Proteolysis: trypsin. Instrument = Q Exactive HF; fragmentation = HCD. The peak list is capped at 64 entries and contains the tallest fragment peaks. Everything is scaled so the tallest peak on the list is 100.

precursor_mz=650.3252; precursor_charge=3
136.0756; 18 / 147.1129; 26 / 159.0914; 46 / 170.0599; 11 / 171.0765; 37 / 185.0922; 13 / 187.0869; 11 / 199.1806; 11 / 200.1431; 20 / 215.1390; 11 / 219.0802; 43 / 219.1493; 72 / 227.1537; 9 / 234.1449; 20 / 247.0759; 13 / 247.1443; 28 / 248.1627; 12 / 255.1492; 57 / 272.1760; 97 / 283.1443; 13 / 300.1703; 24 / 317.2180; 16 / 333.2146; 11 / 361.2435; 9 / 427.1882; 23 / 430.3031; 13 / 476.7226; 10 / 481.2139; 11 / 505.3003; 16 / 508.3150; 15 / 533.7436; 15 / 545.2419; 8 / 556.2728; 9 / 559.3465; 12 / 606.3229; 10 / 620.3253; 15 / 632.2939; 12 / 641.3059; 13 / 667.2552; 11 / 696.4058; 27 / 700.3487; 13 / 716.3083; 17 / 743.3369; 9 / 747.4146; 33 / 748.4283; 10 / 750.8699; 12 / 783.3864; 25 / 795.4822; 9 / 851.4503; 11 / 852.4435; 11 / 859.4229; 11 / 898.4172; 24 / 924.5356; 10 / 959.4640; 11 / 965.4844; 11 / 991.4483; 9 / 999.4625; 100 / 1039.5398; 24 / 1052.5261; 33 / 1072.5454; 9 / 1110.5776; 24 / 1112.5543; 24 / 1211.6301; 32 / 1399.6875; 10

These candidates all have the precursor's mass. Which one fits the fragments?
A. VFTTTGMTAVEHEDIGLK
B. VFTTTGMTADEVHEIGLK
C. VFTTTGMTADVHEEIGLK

Option B: VFTTTGMTADEVHEIGLK. Counting the matched b and y ions gives 11 for A, 14 for B and 12 for C.

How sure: 99%
Ion assignments: 147.1129 (y1 +K) | 317.2180 (y3 +GL) | 430.3031 (y4 +I) | 559.3465 (y5 +E) | 696.4058 (y6 +H) | 795.4822 (y7 +V) | 1039.5398 (y9 +DE) | 1110.5776 (y10 +A) | 1211.6301 (y11 +T) | 606.3229 (y11++) | 1399.6875 (y13 +GM) | 700.3487 (y13++) | 750.8699 (y14++ +T) | 247.1443 (b2 +VF) | 219.1493 (a2)